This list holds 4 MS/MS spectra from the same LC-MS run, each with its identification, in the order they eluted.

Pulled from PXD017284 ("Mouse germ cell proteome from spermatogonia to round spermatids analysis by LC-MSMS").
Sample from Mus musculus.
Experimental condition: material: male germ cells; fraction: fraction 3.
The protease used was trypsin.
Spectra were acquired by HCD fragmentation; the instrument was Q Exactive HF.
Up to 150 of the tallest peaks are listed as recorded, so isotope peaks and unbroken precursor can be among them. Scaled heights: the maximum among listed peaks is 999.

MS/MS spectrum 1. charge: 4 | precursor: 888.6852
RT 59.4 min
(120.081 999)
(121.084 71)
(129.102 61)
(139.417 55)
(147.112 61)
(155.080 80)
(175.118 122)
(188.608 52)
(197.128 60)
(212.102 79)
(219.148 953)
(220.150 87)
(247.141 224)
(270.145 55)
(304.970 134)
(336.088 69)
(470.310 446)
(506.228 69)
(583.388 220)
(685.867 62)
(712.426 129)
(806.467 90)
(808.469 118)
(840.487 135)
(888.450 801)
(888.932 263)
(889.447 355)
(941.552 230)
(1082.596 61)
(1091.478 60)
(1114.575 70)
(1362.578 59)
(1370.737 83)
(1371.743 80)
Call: FVSSSDSAQC[+57.0215]TYHAKPVSVEPGFQTQEIPVVR isolated at M+1 - 0.90
Observed mass: 3550.712 Da (M+1 peak); Order not fixed by the main ion series: F1-V2, S3-E20, P21-Q24, P29-V31
Peak annotations: 120.081 (immonium F); 121.084 (immonium F M+1); 155.080 (internal PG); 175.118 (y1); 197.128 (internal PV); 219.148 (a2); 220.150 (a2 M+1); 247.141 (b2); 470.310 (y4); 583.388 (y5); 685.867 (y12++); 712.426 (y6); 840.487 (y7); 941.552 (y8); 1370.737 (y12); 1371.743 (y12 M+1)

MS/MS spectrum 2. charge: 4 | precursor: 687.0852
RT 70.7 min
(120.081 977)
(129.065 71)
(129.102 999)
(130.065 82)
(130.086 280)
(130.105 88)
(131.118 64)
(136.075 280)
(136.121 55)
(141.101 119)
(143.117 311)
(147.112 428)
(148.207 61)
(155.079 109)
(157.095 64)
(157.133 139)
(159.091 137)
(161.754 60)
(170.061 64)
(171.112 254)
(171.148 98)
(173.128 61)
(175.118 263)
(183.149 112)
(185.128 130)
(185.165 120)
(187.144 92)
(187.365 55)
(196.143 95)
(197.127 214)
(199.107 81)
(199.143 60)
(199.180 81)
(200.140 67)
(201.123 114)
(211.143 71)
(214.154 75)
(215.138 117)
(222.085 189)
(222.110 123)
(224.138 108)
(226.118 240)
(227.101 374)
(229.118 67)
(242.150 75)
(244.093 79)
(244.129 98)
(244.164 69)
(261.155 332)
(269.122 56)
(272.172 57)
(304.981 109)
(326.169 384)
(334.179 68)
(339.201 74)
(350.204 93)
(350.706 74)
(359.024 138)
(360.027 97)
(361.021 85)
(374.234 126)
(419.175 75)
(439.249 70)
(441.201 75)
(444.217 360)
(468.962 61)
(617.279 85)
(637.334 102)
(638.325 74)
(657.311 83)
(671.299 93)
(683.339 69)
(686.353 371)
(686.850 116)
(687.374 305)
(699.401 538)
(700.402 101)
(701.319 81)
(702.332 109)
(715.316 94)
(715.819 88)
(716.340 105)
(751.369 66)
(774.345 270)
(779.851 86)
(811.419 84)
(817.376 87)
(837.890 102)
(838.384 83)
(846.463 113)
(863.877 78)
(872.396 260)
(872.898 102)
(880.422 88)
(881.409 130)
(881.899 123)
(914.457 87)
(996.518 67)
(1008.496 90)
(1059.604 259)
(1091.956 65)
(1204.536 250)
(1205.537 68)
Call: RATDQSDSETLHSFVSHFPEVINK isolated at M+1 - 0.90
Observed mass: 2744.312 Da (M+1 peak); Order not fixed by the main ion series: R1-D4, Q5-D7, S8-L11, S13-V15, P19-V21
Peak annotations: 120.081 (immonium F); 129.102 (y1-H2O); 130.086 (y1-NH3); 130.105 (y1-H2O M+1); 147.112 (y1); 244.129 (y2-NH3); 261.155 (y2); 326.169 (internal PEV); 350.204 (y6++); 350.706 (y6++ M+1); 374.234 (y3); 444.217 (b4); 671.299 (b12++); 699.401 (y6); 700.402 (y6 M+1); 774.345 (b7); 779.851 (b14-NH3++); 837.890 (b15++); 846.463 (y7); 872.396 (b16-H2O++); 872.898 (b16-H2O++ M+1); 881.409 (b16++); 1204.536 (b11); 1205.537 (b11 M+1)

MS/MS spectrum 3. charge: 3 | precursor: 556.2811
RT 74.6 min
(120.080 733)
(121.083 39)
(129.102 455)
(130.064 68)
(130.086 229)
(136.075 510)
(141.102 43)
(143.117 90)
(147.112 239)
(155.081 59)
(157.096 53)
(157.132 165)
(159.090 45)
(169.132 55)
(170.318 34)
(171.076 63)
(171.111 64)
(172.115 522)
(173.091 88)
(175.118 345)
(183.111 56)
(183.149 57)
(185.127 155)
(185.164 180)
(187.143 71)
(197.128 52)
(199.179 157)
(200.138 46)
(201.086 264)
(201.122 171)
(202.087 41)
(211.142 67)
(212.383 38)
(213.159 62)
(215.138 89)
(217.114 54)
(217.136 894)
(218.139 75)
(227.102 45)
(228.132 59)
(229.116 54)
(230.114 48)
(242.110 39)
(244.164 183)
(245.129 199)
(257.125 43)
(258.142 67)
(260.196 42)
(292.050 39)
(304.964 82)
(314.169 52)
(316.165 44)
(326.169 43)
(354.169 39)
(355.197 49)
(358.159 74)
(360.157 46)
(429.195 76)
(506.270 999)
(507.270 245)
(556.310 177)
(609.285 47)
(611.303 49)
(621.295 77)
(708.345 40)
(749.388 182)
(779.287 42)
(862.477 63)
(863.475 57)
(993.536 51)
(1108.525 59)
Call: MLAELDMLKDPSFR isolated at M+1 - 0.99
Observed mass: 1665.821 Da (M+1 peak); Order not fixed by the main ion series: M1-L2, D6-M7, P11-F13
Peak annotations: 120.080 (immonium F); 121.083 (immonium F M+1); 175.118 (y1); 217.136 (a2); 218.139 (a2 M+1); 245.129 (b2); 314.169 (internal LAE); 316.165 (b3); 358.159 (internal ELD); 360.157 (internal LDM); 429.195 (internal AELD); 506.270 (y4); 507.270 (y4 M+1); 611.303 (y10++); 621.295 (y5); 749.388 (y6); 862.477 (y7); 863.475 (y7 M+1); 1108.525 (y9)

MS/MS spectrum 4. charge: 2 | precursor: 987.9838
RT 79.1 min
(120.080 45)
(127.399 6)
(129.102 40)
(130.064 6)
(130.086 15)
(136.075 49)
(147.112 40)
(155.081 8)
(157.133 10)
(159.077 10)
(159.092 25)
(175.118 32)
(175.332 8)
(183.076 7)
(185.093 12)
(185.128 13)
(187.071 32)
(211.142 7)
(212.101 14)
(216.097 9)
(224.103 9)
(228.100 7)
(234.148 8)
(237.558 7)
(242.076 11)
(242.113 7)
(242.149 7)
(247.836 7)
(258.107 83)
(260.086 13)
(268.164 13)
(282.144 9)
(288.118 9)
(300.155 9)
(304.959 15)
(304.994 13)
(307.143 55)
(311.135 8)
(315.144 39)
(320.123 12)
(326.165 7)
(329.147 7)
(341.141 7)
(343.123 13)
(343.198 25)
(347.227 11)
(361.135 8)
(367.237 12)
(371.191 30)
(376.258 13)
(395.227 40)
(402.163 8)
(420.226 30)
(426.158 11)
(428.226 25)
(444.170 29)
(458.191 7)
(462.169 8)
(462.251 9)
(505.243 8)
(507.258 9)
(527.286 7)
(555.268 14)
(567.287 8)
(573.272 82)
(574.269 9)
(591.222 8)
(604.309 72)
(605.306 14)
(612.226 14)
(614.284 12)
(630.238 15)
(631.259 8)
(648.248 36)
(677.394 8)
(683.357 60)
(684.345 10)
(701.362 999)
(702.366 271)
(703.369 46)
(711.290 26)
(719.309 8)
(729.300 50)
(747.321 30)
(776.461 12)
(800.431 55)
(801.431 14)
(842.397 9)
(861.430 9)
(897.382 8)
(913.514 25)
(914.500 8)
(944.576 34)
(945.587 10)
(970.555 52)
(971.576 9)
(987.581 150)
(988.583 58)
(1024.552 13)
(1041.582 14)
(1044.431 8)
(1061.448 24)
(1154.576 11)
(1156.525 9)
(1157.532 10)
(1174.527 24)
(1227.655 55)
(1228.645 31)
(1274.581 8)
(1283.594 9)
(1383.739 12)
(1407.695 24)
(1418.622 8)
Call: DSGTTEGVWQLVPPSLC[+57.0215]K isolated at M+1 - 0.99
Observed mass: 1973.953 Da (M+1 peak); Order not fixed by the main ion series: D1-G3, T5-E6
Peak annotations: 129.102 (y1-H2O); 130.086 (y1-NH3); 147.112 (y1); 159.077 (internal GT); 159.092 (immonium W); 185.093 (internal PS); 187.071 (internal EG); 242.076 (b3-H2O); 242.149 (internal QL); 260.086 (b3); 282.144 (internal PPS); 288.118 (internal TEG); 307.143 (y2); 315.144 (internal WQ); 343.123 (b4-H2O); 361.135 (b4); 395.227 (internal PPSL); 420.226 (y3); 428.226 (internal WQL); 444.170 (b5-H2O); 507.258 (y4); 591.222 (b6); 604.309 (y5); 630.238 (b7-H2O); 648.248 (b7); 683.357 (y6-H2O); 684.345 (y6-NH3); 701.362 (y6); 702.366 (y6 M+1); 703.369 (y6 M+2); 729.300 (b8-H2O); 747.321 (b8); 800.431 (y7); 801.431 (y7 M+1); 913.514 (y8); 1024.552 (y9-NH3); 1041.582 (y9); 1044.431 (b10-NH3); 1061.448 (b10); 1156.525 (b11-H2O); 1157.532 (b11-H2O M+1); 1174.527 (b11); 1227.655 (y10); 1383.739 (y12)